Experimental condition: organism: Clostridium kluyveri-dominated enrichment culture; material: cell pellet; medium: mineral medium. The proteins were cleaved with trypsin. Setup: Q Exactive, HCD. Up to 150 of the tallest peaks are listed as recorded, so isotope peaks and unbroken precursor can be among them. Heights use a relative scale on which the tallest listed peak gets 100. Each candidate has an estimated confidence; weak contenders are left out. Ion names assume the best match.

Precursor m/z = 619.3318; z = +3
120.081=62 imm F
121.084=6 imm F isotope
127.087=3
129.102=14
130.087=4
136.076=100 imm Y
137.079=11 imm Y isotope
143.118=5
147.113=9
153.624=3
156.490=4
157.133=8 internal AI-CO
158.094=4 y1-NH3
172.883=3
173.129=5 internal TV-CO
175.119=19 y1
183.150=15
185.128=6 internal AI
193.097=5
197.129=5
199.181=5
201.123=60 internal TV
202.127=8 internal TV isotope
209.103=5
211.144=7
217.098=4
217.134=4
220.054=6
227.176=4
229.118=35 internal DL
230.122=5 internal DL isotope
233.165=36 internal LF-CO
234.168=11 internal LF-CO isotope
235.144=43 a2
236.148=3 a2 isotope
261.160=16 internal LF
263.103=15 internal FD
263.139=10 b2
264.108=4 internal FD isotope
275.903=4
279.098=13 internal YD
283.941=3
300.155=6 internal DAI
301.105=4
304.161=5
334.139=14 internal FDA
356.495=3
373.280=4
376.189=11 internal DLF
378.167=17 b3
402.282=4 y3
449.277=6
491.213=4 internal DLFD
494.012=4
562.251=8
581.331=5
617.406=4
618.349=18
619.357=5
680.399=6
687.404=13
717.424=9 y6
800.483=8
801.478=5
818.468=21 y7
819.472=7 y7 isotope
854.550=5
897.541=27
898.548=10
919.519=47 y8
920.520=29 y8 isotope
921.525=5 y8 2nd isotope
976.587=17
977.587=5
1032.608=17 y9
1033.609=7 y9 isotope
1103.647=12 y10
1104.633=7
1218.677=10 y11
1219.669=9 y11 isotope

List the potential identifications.
VYDLFDAITTVSEVKR
Confidence: 99%

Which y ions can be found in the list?
y1, y3, y6, y7, y8, y9, y10 and y11.

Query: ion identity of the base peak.
m/z 136.076 represents imm Y, namely the immonium ion of tyrosine.

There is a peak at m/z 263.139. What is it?
The peak at m/z 263.139 comes from b2, that is, the first 2 residues (VY), charge 1+.